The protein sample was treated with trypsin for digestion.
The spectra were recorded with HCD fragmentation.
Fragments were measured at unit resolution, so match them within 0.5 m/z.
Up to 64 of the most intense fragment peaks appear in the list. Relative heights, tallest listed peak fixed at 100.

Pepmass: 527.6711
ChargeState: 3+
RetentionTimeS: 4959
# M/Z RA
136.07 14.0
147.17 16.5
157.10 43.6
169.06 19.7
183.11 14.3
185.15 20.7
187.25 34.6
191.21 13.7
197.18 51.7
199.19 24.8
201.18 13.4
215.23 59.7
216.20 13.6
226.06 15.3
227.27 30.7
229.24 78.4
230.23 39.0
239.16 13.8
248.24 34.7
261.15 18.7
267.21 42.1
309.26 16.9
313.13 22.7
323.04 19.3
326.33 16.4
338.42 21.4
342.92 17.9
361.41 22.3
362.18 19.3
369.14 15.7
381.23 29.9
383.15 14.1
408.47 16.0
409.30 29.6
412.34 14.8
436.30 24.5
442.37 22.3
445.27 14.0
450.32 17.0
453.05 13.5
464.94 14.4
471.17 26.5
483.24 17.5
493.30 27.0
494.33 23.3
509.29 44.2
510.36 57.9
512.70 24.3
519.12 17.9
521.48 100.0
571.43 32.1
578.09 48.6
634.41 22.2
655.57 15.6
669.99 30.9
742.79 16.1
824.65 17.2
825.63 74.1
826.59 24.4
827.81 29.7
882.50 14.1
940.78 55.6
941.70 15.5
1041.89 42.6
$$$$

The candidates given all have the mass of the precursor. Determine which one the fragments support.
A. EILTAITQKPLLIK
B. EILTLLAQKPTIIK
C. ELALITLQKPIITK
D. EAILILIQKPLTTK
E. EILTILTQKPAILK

Final answer: C, ELALITLQKPIITK.

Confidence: 99%
Peak identities: 147.17 [y1], 248.24 [y2], 361.41 [y3], 571.43 [y5], 827.81 [y7], 940.78 [y8], 471.17 [y8 2+], 1041.89 [y9], 521.48 [y9 2+], 578.09 [y10 2+], 634.41 [y11 2+], 669.99 [y12 2+], 882.50 [b8], 409.30 [b4-H2O], 215.23 [a2], 941.70 [y8 isotope]